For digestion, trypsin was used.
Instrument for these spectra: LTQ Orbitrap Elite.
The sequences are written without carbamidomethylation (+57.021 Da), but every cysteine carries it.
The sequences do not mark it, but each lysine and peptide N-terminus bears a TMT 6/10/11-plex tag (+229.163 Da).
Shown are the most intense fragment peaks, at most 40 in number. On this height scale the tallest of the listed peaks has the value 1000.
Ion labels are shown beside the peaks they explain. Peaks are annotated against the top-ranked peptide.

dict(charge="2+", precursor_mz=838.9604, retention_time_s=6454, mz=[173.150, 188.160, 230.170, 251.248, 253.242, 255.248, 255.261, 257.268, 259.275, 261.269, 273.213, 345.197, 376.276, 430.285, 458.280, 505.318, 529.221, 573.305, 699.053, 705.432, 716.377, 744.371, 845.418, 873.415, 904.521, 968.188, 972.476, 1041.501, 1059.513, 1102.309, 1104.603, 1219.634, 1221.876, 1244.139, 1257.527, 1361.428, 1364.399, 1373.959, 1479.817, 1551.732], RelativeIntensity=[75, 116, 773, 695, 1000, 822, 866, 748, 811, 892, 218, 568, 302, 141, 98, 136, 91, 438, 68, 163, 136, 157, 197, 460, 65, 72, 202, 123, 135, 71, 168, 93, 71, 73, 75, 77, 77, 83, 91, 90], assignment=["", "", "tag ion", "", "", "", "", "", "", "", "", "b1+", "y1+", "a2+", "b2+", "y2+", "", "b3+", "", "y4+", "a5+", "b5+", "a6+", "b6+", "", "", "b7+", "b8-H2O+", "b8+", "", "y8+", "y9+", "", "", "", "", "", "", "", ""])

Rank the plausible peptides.
DIDGNEVSLEK
Chance of being right: 0.99

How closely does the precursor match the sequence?
Using the theoretical m/z of 838.9590, one obtains an error of +1.7 ppm.

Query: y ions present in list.
y1, y2, y4, y8 and y9.

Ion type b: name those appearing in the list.
b1, b2, b3, b5, b6, b7 and b8.

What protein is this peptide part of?
Glutathione peroxidase (I6SBG2), residues 21 to 31; number of other genes with the same peptide: 1.